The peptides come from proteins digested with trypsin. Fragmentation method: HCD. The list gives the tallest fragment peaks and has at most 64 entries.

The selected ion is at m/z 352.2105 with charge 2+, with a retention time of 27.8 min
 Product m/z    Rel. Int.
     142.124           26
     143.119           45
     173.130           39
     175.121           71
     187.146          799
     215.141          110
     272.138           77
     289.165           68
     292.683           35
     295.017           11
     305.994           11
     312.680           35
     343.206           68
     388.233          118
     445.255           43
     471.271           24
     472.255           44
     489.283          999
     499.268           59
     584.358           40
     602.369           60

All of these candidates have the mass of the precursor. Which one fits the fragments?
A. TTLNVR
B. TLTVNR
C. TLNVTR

(B)
b and y ions with a match: 3 for A, 6 for B and 4 for C.

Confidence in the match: 0.99
Ions assigned: y1 (175.121) | a2 (187.146) | b2 (215.141) | y2-NH3 (272.138) | y2 (289.165) | y5-H2O²⁺ (292.683) | parent-H2O²⁺ (343.206) | y3 (388.233) | y4-H2O (471.271) | y4-NH3 (472.255) | y4 (489.283) | y5-H2O (584.358) | y5 (602.369)